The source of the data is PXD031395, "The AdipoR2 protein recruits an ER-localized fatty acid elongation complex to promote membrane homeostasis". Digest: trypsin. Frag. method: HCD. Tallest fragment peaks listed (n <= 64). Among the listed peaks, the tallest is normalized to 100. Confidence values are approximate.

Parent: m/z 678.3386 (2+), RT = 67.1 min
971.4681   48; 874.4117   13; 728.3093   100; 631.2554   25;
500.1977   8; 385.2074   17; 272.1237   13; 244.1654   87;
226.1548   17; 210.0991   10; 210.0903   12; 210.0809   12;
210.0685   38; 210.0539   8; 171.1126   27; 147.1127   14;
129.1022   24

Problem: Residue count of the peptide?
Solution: 13 residues in total.

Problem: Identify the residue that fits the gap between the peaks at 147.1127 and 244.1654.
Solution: Taking the difference yields 97.0527, in agreement with proline (P), residue mass 97.0528.

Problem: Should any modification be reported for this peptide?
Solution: Yes, specifically methylthio (MMTS) blocking on C7.

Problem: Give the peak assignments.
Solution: 147.1127 is y1+; 244.1654 is y2+; 874.4117 is y8+; 971.4681 is y9+; 171.1126 is b2+; 385.2074 is b4+; 728.3093 is b7+; 129.1022 is y1-H2O+; 226.1548 is y2-H2O+; 272.1237 is int(GVD); 500.1977 is int(PPC(mmts)GV); 631.2554 is int(PC(mmts)GVLD)

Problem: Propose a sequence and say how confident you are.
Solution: LGVDPPC(mmts)GVLDPK
P(correct): 99%